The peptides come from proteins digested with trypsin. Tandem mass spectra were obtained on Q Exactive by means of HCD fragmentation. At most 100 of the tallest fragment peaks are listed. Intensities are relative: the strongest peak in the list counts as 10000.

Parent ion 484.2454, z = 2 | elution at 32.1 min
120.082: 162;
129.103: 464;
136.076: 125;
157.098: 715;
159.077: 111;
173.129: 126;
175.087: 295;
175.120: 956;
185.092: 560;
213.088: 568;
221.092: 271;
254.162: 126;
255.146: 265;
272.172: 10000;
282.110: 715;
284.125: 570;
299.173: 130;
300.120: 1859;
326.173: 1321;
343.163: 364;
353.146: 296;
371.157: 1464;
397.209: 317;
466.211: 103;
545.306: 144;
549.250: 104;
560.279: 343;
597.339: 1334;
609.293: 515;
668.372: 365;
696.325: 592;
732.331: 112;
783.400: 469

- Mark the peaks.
  272.17 y2, 300.12 b3, 371.16 b4, 597.34 y5, 326.17 internal-PLD, 175.12 y1, 157.10 a2, 282.11 b3-H2O, 696.33 b7, 284.13 internal-PDA, 213.09 internal-PD, 185.09 b2, 609.29 internal-PDAPLD, 783.40 y7, 668.37 y6, 343.16 a4, 397.21 internal-DAPL, 353.15 b4-H2O, 255.15 y2-NH3, 299.17 y5^2, 254.16 y2-H2O

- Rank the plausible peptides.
  SPDAPLDPR - 99%